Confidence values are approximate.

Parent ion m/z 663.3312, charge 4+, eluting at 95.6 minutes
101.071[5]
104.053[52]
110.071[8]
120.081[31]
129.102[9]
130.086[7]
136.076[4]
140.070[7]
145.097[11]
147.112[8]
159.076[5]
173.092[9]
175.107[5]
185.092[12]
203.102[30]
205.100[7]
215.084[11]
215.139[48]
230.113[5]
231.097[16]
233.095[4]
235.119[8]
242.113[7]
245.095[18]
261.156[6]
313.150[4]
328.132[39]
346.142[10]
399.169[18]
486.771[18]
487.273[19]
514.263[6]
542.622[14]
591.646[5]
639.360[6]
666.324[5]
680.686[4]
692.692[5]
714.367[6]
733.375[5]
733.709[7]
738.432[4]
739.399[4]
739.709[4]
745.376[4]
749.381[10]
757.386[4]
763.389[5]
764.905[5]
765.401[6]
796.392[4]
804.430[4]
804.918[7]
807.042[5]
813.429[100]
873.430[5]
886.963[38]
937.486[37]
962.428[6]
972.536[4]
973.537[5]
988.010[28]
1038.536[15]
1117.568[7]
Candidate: (+42.01)-AMTAGTTTTFPMSNHTRERVTVAK (90%)
Modified residues: acetylation on the N-terminus | Chemical formula: C111H184N34O37S2 | Calculated monoisotopic mass: 2649.3003 Da | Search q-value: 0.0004 | Protein: Serine/threonine-protein kinase 38-like (STK38L, Q9Y2H1) | Location: 2-25
What each peak is:
147.112	y1
764.905	y13^2
813.429	y14^2
542.622	y14^3
886.963	y15^2
591.646	y15^3
937.486	y16^2
988.010	y17^2
1038.536	y18^2
692.692	y18^3
1117.568	y20^2
745.376	y20^3
245.095	b2
346.142	b3
129.102	y1-18
130.086	y1-17
804.430	y14-18^2
804.918	y14-17^2
328.132	b3-18
399.169	b4-18
145.097	internal TA-28
159.076	internal GT
173.092	internal TA
175.107	internal TT-28
185.092	internal TT-18
203.102	internal TT
205.100	internal MT-28
215.084	internal MT-18
230.113	internal TAG
233.095	internal MT
104.053	imm. M
110.071	imm. H
120.081	imm. F
765.401	y13^2 M+1

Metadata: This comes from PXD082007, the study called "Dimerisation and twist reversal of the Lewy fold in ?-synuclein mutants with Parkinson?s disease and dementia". Taxon: Homo sapiens. Sample details: material: brain; extract: sarkosyl-insoluble fraction; method: label-free LC-MS/MS, Q Exactive Plus. Enzymatic digestion was performed using trypsin. The spectra were recorded with HCD fragmentation.